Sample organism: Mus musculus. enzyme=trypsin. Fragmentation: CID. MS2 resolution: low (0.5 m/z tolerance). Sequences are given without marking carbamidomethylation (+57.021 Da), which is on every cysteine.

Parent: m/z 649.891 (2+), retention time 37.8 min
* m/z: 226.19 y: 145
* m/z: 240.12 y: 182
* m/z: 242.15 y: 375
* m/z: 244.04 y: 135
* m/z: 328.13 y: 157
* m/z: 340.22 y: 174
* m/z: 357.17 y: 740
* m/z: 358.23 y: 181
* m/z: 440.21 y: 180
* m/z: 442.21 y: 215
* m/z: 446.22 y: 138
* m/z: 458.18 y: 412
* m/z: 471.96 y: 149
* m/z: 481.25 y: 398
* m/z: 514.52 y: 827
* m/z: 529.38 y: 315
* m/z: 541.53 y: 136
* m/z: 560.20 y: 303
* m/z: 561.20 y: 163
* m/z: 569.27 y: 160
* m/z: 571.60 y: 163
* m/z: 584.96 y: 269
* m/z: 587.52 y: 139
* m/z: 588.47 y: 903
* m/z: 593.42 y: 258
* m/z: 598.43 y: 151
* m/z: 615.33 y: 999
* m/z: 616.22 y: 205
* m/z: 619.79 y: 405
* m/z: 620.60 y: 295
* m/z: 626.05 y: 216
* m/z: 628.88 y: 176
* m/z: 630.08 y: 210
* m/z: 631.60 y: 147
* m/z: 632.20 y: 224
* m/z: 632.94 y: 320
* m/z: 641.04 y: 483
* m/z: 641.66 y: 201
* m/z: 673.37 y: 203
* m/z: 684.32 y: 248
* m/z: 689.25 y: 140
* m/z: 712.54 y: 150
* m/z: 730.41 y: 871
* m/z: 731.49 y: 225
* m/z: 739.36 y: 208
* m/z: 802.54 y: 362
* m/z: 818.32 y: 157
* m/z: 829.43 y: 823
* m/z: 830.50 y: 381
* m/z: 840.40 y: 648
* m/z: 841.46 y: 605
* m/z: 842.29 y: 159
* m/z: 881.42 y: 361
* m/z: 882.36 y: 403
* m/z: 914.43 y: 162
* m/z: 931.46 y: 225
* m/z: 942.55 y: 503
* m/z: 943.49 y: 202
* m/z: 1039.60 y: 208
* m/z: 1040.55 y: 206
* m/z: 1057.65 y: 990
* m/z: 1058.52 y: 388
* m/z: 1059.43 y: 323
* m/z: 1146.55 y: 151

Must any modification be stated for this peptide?
Yes, the peptide bears a heavy SILAC label on K7 and a heavy SILAC label on K11.

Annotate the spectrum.
240.12 -> y2, 481.25 -> y4, 615.33 -> y5, 730.41 -> y6, 829.43 -> y7, 942.55 -> y8, 471.96 -> y8++, 1057.65 -> y9, 529.38 -> y9++, 593.42 -> y10++, 242.15 -> b2, 357.17 -> b3, 569.27 -> b5, 684.32 -> b6, 818.32 -> b7, 931.46 -> b8, 1146.55 -> b10, 1039.60 -> y9-H2O, 914.43 -> b8-NH3, 442.21 -> a4, 641.04 -> precursor-H2O++, 358.23 -> b3 iso1, 616.22 -> y5 iso1, 731.49 -> y6 iso1, 830.50 -> y7 iso1, 943.49 -> y8 iso1, 1058.52 -> y9 iso1

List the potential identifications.
* LQDLVDK[Label:13C(6)]LQSK[Label:13C(6)]: 99%

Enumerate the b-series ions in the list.
b2, b3, b5, b6, b7, b8 and b10.

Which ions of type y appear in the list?
y2, y4, y5, y6, y7, y8, y9 and y10.

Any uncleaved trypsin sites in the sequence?
No site was missed.